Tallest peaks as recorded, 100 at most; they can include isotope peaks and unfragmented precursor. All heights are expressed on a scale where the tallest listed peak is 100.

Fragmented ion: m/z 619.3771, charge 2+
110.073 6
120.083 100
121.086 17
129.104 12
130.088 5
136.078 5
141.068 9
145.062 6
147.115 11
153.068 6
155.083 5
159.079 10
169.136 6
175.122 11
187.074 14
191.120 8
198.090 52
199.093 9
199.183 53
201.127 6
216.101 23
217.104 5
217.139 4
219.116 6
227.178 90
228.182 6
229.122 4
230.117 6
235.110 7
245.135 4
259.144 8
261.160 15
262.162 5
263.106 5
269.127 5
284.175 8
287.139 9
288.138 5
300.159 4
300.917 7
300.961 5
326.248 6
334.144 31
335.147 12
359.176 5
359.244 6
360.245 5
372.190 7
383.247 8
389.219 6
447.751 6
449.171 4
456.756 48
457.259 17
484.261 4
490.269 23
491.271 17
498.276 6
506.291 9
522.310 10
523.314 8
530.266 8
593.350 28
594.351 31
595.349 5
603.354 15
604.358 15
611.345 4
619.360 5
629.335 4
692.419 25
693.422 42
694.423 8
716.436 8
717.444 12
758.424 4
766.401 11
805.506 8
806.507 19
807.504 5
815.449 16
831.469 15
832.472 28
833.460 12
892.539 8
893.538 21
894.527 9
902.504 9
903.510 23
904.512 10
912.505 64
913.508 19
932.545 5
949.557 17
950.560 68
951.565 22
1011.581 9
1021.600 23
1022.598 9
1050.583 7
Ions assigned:
immonium H 110.073
immonium F 120.083
immonium F M+1 121.086
y1-H2O 129.104
y1-NH3 130.088
y1 147.115
a2 199.183
b2 227.178
b2 M+1 228.182
y2 284.175
b3 326.248
y3 383.247
y8-H2O++ 447.751
y8++ 456.756
y8++ M+1 457.259
y4 498.276
y9++ 506.291
int. PGFID 530.266
y5-H2O 593.350
int. PGFIDV 629.335
y6 758.424
y7 815.449
y8 912.505
y8 M+1 913.508
y9 1011.581
Interpretation: LIVPGFIDVHK - 0.99
PTMs: none | Monoisotopic mass: 1236.7230 Da | Share of listed intensity explained: 38% | Bonds covered: 8 of 10 | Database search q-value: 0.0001 | Observed mass: 1236.740 Da
Apparently also in the isolation window: GSAAGSLVAYALR/2 at m/z 618.35, with b2 145.062, y1 175.122, b3 216.101, b4 287.139, y3 359.244, y4 522.310, y6 692.419, y7 805.506, y8 892.539, y9 949.557

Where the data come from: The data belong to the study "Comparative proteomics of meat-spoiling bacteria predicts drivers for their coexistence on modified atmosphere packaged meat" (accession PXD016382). Experimental condition: material: bacterial cells; medium: meat simulation medium; time: exponential growth phase. Proteolysis was carried out with trypsin. Instrument and fragmentation method: Q Exactive HF-X, HCD.